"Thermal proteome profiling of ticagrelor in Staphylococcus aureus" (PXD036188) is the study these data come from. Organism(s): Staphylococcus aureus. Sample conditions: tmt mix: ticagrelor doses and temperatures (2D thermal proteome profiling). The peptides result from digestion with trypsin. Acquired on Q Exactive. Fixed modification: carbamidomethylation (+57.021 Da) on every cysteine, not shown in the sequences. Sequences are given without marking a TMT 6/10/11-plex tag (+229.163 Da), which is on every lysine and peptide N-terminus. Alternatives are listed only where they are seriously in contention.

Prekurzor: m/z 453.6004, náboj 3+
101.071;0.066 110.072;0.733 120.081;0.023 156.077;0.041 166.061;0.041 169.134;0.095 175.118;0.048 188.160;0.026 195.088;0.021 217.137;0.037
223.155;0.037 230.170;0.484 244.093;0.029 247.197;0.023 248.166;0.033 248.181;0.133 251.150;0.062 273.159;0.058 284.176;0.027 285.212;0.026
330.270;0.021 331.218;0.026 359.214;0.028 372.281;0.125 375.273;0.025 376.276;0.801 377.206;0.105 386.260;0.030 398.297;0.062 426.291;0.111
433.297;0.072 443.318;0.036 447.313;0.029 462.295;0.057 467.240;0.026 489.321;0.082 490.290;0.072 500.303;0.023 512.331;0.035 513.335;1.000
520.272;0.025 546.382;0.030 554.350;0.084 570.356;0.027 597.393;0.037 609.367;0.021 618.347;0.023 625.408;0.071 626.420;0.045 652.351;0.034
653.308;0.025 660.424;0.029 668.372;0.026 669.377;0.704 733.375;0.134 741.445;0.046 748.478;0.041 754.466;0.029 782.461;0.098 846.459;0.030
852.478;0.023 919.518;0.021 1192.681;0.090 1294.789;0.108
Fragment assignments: 376.276 [y1 +K], 513.335 [y2 +H], 626.420 [y3 +L], 741.445 [y4 +D], 377.206 [b1 +M[Oxidation]], 490.290 [b2 +I], 618.347 [b3 +Q], 733.375 [b4 +D], 846.459 [b5 +L], 852.478 [y5-NH3], 426.291 [b2-CH4SO], 554.350 [b3-CH4SO], 669.377 [b4-CH4SO], 782.461 [b5-CH4SO], 919.518 [b6-CH4SO], 462.295 [a2], 223.155 [internal-LH-CO], 244.093 [internal-QD], 251.150 [internal-LH], 101.071 [immonium Q], 110.072 [immonium H], 230.170 [intact tag]
Match: M[Oxidation]IQDLHK
Probability: 99%
Competing matches: none
Modified residues: oxidation on M1
Mass error: +0.0 ppm
Matched intensity: 72%
Backbone bonds with an ion: 6 of 6
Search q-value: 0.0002
Order taken from the database: none